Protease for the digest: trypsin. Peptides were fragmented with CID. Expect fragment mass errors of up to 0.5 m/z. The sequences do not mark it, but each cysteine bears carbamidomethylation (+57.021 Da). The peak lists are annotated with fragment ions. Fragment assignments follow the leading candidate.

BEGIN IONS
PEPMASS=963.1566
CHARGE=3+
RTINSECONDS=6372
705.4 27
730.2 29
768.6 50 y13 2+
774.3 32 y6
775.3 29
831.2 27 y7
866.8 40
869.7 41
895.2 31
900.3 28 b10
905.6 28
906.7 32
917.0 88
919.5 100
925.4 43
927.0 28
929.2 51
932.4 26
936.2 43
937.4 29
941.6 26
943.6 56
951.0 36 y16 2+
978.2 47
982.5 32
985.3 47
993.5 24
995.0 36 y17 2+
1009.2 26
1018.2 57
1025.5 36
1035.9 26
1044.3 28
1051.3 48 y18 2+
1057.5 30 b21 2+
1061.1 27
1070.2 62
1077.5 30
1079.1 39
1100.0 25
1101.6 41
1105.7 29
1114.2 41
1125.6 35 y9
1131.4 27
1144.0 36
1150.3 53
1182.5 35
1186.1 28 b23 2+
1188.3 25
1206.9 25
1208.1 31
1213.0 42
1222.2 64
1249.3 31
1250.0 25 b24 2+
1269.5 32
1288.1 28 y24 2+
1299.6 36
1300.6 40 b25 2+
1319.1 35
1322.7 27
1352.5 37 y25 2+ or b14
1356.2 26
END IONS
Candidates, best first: {"AIQAFGAAGLSSDYPLAQ[Deamidated]FFGWAQTLR": "more likely than not, 75%", "AIQAFGAAGLSSDYPLAQFFGWAQTLR via the M+1 peak": "less likely, 5%"}
The 1 Da shift has two readings: isotope or deamidation.